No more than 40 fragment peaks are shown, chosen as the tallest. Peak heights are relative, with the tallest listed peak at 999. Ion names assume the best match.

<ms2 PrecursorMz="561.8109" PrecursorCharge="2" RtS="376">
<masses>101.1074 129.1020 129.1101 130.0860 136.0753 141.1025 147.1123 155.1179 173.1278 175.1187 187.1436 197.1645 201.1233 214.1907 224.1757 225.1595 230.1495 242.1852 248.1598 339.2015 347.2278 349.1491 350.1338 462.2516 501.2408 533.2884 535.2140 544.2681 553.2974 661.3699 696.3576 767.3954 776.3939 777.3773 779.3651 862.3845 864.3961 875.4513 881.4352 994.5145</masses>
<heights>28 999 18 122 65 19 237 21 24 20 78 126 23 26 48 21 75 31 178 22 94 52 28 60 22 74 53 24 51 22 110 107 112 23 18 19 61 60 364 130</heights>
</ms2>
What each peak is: {"a(1)": 101.1074, "y(1)-H2O": 129.1020, "y(1)-NH3": 130.0860, "imm Y": 136.0753, "y(1)": 147.1123, "VT-CO internal": 173.1278, "VT internal": 201.1233, "a(2)": 214.1907, "b(2)-H2O": 224.1757, "b(2)-NH3": 225.1595, "y(2)-H2O": 230.1495, "b(2)": 242.1852, "y(2)": 248.1598, "b(3)-NH3": 339.2015, "y(3)": 347.2278, "NAY internal": 349.1491, "YAD internal": 350.1338, "y(4)": 462.2516, "y(5)": 533.2884, "precursor-NH3 2+": 553.2974, "b(6)": 661.3699, "y(6)": 696.3576, "y(7)": 767.3954, "b(7)": 776.3939, "y(8)-NH3": 864.3961, "b(8)": 875.4513, "y(8)": 881.4352, "y(9)": 994.5145}
Suggested sequence: KINAYADVTK
Probability correct: 0.99
Theoretical neutral mass: 1121.6081 Da
Error: -0.7 ppm
Intensity explained: 88%
Backbone bonds with an ion: 9 of 9
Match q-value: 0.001
Source protein: Large ribosomal subunit protein uL4 (rpl4, Q54Z69)
Observed mass: 1121.607 Da
Order not shown by the fragments: none

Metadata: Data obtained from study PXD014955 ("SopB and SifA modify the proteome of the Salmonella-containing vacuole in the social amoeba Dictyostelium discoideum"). The study covers Dictyostelium discoideum and Salmonella enterica subsp. enterica serovar Typhimurium str. 14028S. The sample: fraction: gel slice 7. Protein cleavage by trypsin. Instrument: Q Exactive (fragmentation by HCD).